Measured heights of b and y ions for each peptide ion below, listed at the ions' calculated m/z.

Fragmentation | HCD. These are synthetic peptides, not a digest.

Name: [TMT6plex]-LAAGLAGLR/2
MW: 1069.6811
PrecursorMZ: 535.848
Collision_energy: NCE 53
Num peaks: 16
175.119 91 y1
288.203 9 y2
329.206 4 y7++
343.254 61 b1
345.224 8 y3
414.291 48 b2
416.262 7 y4
485.328 44 b3
529.346 3 y5
542.350 100 b4
586.367 4 y6
655.434 23 b5
657.404 4 y7
726.471 6 b6
728.441 6 y8
783.493 3 b7

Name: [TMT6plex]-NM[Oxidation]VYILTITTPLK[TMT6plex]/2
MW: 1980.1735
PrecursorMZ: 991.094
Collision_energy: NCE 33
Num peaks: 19
344.213 15 b1
376.276 49 y1
489.360 4 y2
491.249 11 b2
586.413 100 y3
590.317 19 b3
687.460 28 y4
753.380 22 b4
788.508 42 y5
866.464 30 b5
901.592 19 y6
979.548 24 b6
1002.640 36 y7
1080.596 10 b7
1115.724 28 y8
1193.680 5 b8
1228.808 10 y9
1294.728 7 b9
1391.871 12 y10

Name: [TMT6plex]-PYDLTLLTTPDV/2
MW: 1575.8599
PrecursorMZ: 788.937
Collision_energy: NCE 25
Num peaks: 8
233.113 3 y2
330.166 100 y3
431.214 13 y4
819.445 8 b5
932.529 22 b6
1045.613 25 b7
1146.661 18 b8
1247.708 16 b9

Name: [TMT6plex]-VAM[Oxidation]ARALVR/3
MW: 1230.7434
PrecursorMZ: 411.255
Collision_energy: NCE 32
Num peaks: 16
175.119 100 y1
274.187 17 y2
307.708 7 y5++
329.239 22 b1
343.227 25 y6++
387.271 22 y3
387.728 8 b5++
400.276 61 b2
416.745 3 y7++
423.247 7 b6++
452.263 11 y8++
458.309 71 y4
479.789 41 b7++
529.323 30 b8++
547.311 20 b3
618.348 3 b4